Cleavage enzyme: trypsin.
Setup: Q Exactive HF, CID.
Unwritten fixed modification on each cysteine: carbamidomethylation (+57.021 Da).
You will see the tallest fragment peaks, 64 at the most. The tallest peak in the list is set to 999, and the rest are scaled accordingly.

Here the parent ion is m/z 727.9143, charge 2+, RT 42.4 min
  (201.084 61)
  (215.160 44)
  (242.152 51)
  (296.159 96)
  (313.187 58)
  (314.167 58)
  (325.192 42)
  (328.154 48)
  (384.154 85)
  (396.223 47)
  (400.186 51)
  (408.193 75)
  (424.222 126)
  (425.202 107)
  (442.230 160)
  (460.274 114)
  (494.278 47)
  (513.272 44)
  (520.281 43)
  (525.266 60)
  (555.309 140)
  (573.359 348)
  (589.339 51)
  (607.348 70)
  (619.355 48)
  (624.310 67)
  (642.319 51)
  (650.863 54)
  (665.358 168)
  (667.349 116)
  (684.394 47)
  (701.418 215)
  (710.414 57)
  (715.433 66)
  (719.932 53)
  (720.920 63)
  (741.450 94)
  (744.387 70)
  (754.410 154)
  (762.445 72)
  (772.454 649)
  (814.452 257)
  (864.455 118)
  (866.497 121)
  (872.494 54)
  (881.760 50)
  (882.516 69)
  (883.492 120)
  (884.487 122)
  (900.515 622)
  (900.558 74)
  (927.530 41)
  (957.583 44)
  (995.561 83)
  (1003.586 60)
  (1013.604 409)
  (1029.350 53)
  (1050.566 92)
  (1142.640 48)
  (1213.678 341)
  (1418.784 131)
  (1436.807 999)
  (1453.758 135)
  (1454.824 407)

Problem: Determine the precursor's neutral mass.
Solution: It is 1453.814 Da, since (m/z − 1.00728) × 2 gives that value.

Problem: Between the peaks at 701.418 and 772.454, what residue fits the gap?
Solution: A difference of 71.036 is observed; it matches alanine (A), residue mass 71.037.

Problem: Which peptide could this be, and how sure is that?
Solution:
  QIAELQAQIAELK - 0.99

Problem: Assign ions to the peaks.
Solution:
- b2, 242.152
- b3-17, 296.159
- b3, 313.187
- b4-18, 424.222
- b4-17, 425.202
- b4, 442.230
- y4, 460.274
- b5, 555.309
- y5, 573.359
- y11(2+), 607.348
- b6-18, 665.358
- y6-17, 684.394
- y6, 701.418
- b7, 754.410
- y7, 772.454
- b8-18, 864.455
- y8-18, 882.516
- y8-17, 883.492
- y8, 900.515
- b9, 995.561
- y9, 1013.604
- y10, 1142.640
- y11, 1213.678
- prec, 1454.824

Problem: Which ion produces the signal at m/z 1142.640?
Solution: The ion at m/z 1142.640 is y10, corresponding to the last 10 residues (ELQAQIAELK), charge 1+.